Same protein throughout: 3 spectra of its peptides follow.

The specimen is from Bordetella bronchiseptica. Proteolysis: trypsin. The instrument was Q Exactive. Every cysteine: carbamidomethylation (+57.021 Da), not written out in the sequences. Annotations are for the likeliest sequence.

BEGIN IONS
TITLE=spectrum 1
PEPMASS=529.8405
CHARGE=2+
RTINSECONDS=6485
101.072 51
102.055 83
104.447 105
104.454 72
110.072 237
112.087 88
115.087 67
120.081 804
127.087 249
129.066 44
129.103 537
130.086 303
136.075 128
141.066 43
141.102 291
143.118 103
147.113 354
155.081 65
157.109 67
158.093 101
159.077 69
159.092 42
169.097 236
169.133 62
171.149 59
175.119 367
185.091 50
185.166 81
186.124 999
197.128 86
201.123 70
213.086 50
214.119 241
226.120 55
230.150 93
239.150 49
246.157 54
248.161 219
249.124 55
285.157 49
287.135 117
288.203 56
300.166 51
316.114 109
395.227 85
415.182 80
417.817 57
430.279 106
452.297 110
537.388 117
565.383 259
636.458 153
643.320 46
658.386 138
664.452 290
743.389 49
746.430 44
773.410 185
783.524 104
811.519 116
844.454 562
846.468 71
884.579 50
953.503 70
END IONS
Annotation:
y1+ 147.113
y2+ 248.161
y3+ 395.227
b4+ 452.297
b5+ 565.383
b6+ 664.452
b7+ 811.519
y1-H2O+ 129.103
y1-NH3+ 130.086
y2-H2O+ 230.150
b2-NH3+ 239.150
a5+ 537.388
a6+ 636.458
a7+ 783.524
R-NH3 immonium 112.087
F immonium 120.081
Top hit: RVPVIVFTK, 99%
Likely also present: NVADEVIAAR (2+), giving y1+ 175.119, b2+ 214.119, y2+ 246.157, b3+ 285.157, y4+ 430.279, y6+ 658.386, y8+ 844.454

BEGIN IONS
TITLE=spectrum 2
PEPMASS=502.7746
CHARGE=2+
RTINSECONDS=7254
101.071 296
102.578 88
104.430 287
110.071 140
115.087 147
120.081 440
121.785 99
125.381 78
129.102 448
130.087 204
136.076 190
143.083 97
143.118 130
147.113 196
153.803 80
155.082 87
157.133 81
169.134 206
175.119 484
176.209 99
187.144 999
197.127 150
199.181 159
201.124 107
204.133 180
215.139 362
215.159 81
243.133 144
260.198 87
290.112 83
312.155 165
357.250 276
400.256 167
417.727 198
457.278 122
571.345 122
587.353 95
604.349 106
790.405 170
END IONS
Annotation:
y1+ 147.113
y2+ 204.133
y4+ 400.256
y5+ 457.278
y6+ 604.349
y8+ 790.405
b2+ 215.139
y1-H2O+ 129.102
y1-NH3+ 130.087
b2-H2O+ 197.127
b3-H2O+ 312.155
a2+ 187.144
int GP 155.082
F immonium 120.081
Top hit: TLDAFGPVGK, 99%

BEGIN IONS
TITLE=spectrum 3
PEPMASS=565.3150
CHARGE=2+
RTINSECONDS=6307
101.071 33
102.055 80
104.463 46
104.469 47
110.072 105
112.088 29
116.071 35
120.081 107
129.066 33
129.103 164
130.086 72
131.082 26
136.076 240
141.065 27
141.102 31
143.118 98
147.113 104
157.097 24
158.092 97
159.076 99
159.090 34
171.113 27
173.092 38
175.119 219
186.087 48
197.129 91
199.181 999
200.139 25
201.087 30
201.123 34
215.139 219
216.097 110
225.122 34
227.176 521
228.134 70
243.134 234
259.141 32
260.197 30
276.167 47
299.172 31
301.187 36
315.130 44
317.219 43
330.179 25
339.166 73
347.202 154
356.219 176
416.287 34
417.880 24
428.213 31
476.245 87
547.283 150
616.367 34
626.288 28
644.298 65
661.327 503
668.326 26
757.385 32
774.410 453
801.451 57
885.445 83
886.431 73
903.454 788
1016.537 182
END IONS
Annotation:
y1+ 175.119
y2+ 276.167
y3+ 347.202
y4+ 476.245
y5+ 547.283
y6+ 661.327
y7+ 774.410
y8+ 903.454
y9+ 1016.537
b2+ 227.176
b3+ 356.219
y1-NH3+ 158.092
y2-NH3+ 259.141
y3-NH3+ 330.179
y6-NH3+ 644.298
y7-NH3+ 757.385
y8-H2O+ 885.445
y8-NH3+ 886.431
a2+ 199.181
int AT 173.092
int NA 186.087
int IN-CO 200.139
int AE 201.087
int LE-CO 215.139
int LE-H2O 225.122
int IN 228.134
int LE 243.134
int INA 299.172
int NAE 315.130
int EINA 428.213
E immonium 102.055
R-NH3 immonium 112.088
Top hit: ILEINAEATR, 99%

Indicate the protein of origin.
Uroporphyrinogen decarboxylase (hemE, Q7WEN2).

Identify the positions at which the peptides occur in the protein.
ILEINAEATR (182-191), RVPVIVFTK (243-251), TLDAFGPVGK (312-321).

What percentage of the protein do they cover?
Of the 358 residues in the protein, the peptides cover 29, or 8%.